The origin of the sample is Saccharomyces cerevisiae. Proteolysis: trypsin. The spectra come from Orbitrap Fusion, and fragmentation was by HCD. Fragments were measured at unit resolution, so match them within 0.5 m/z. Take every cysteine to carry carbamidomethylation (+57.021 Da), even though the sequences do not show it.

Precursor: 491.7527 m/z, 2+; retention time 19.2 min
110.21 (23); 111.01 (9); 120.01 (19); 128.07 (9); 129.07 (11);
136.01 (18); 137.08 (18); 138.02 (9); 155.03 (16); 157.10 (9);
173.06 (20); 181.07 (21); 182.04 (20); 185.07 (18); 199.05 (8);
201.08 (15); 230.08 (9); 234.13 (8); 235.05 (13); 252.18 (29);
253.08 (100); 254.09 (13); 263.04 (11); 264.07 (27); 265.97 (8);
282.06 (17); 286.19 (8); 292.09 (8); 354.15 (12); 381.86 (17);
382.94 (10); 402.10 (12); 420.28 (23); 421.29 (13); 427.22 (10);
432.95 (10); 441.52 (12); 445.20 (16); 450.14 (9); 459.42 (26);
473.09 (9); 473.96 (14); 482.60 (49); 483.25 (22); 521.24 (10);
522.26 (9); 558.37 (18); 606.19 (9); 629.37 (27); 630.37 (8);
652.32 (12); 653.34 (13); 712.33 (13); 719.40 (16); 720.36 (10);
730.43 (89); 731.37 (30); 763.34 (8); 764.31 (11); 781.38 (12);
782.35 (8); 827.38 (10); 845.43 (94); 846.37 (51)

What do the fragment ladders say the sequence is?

Neutral mass 981.491 Da (precursor m/z 491.7527, 2+).

y ions in order from the C-terminus, measured from water plus a proton (19.018):
y ion 185.07: +166.05 = residues not identified by this step
y ion 282.06: +96.99 = P
y ion 445.20: +163.14 = Y
y ion 558.37: +113.17 = L/I
y ion 629.37: +71.00 = A
y ion 730.43: +101.06 = T
y ion 845.43: +115.00 = D
MH+ minus the last y ion: 137.07 = H

For the b series, read from the N-terminus and start from a proton (1.007):
b2 253.08: +252.07 = a gap (could be D + H, in either order)
b3 354.15: +101.07 = T

Partial sequence: HDTALYP(166.05 Da). L stands for leucine or isoleucine, which have the same mass.

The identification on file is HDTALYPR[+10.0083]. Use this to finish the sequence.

166.05: R[+10.0083], 166.109 by calculation
Peptide mass: 981.491 Da (calculated).

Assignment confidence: almost certain, 99%
Fragment annotation:
- 136.01: imm(Y)
- 185.07: y1
- 235.05: b2-H2O
- 253.08: b2
- 282.06: y2
- 354.15: b3
- 427.22: y3-H2O
- 445.20: y3
- 482.60: prec-H2O++
- 558.37: y4
- 629.37: y5
- 630.37: y5 iso1
- 730.43: y6
- 731.37: y6 iso1
- 827.38: y7-H2O
- 845.43: y7
- 846.37: y7 iso1